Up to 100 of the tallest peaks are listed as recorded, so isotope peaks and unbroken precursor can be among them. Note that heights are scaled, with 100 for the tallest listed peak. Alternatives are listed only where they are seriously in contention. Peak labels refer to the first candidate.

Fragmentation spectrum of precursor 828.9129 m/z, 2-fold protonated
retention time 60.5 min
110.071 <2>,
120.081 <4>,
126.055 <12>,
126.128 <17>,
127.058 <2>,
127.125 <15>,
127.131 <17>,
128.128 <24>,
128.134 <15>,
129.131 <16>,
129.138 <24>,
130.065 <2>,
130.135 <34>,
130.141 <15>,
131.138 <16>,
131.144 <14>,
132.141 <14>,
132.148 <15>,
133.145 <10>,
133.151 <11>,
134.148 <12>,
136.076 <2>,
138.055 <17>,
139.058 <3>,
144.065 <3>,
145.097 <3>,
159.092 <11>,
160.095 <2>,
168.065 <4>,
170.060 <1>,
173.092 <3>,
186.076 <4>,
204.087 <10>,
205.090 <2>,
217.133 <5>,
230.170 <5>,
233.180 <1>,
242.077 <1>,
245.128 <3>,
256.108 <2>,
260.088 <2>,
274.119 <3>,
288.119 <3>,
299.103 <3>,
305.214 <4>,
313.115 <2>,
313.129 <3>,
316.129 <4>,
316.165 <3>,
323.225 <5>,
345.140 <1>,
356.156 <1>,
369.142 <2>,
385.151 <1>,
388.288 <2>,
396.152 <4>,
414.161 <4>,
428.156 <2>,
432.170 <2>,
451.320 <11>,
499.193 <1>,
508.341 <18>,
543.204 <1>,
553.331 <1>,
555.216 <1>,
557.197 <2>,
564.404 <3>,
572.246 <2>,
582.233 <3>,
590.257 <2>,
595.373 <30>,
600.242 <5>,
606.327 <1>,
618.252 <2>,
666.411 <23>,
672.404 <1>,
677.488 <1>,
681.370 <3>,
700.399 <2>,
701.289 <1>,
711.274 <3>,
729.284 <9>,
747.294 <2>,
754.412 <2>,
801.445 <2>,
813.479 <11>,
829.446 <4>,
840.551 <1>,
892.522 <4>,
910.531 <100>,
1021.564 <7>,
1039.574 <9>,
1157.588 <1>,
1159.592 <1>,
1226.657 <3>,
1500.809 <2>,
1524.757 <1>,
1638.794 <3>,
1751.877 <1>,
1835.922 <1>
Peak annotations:
y(1) +K[TMTpro]: 451.320
y(2) +G: 508.341
y(3) +S: 595.373
y(4) +A: 666.411
y(5) +F: 813.479
y(6) +P: 910.531
y(7) +E: 1039.574
b(2) +TA: 173.092
b(3) +D: 288.119
b(4) +G: 345.140
b(5) +S: 432.170
b(6) +W: 618.252
b(7) +E: 747.294
y(6)-H2O: 892.522
y(7)-H2O: 1021.564
b(5)-H2O: 414.161
b(6)-H2O: 600.242
b(7)-H2O: 729.284
a(2): 145.097
a(6): 590.257
internal PF-CO: 217.133
internal DGS-H2O: 242.077
internal PF: 245.128
internal SW-H2O: 256.108
internal DGS: 260.088
internal SW: 274.119
internal WE: 316.129
internal PFA: 316.165
Imm-F: 120.081
Imm-W: 159.092
intact tag: 305.214
reporter ion: 126.128
reporter ion: 127.125
reporter ion: 127.131
reporter ion: 128.128
reporter ion: 128.134
reporter ion: 129.131
reporter ion: 129.138
reporter ion: 130.135
reporter ion: 130.141
reporter ion: 131.138
reporter ion: 131.144
reporter ion: 132.141
reporter ion: 132.148
reporter ion: 133.145
reporter ion: 133.151
reporter ion: 134.148
Imm-W 13C: 160.095
Call: TADGSWEPFASGK[TMTpro]
Est. probability: 99%
Monoisotopic mass: 1655.8116 Da; Mass error: -0.2 ppm; Bond coverage: 11 of 12; Protein: Transthyretin (Ttr, P02767); Protein positions: 56-68; Taxon: Rattus norvegicus; Observed mass: 1655.811 Da

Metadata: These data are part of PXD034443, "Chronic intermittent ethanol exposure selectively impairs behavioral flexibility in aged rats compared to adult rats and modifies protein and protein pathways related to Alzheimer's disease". The sample under study is from Rattus norvegicus. Recorded for this sample: material: hippocampus; time: young adult (8 weeks old at start); tmt mix: ethanol gavage and water gavage rats; fraction: 17. Digestion: trypsin. Spectrometer: Q Exactive HF.